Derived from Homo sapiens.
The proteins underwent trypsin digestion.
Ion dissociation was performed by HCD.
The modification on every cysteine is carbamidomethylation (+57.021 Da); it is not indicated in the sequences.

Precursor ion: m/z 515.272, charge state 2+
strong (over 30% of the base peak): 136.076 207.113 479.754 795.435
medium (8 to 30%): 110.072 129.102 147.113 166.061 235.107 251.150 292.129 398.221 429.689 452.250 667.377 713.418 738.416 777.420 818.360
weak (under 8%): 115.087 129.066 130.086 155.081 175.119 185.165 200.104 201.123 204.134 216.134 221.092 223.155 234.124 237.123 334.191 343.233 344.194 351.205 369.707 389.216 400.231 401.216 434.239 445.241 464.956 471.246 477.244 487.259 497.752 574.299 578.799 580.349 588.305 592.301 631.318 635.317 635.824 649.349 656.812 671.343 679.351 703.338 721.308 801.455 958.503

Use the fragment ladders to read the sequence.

The precursor at m/z 515.272 with charge 2+ has a neutral mass of 1028.529 Da.

Reading from the C-terminal end, the y series starts at water plus a proton (19.018):
y1 147.113: +128.095 = K
y2 204.134: +57.021 = G
y3 351.205: +147.071 = F
y4 452.250: +101.045 = T
y5 580.349: +128.099 = K
y6 667.377: +87.028 = S
y7 738.416: +71.039 = A
y8 795.435: +57.019 = G
y9 958.503: +163.068 = Y
Taking the last y ion from MH+ leaves 71.03 = A

Reading the b ions from the N-terminus, with a proton (1.007) as the start:
b2 235.107: +234.100 = a gap (could be A + Y, or F + S, or H + P, in either order)
b3 292.129: +57.022 = G

AYGASKTFGK, calculated mass 1028.529 Da, is the peptide that was matched.

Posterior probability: 99%
Assignments: 129.066 (internal GA) | 129.102 (y1-H2O+) | 130.086 (y1-NH3+) | 136.076 (imm Y) | 147.113 (y1+) | 204.134 (y2+) | 207.113 (a2+) | 216.134 (internal SK) | 221.092 (internal YG) | 235.107 (b2+) | 292.129 (b3+) | 334.191 (y6++) | 344.194 (internal GASK) | 351.205 (y3+) | 369.707 (y7++) | 389.216 (y8-H2O++) | 398.221 (y8++) | 434.239 (y4-H2O+) | 452.250 (y4+) | 479.754 (y9++) | 580.349 (y5+) | 667.377 (y6+) | 738.416 (y7+) | 777.420 (y8-H2O+) | 795.435 (y8+) | 958.503 (y9+)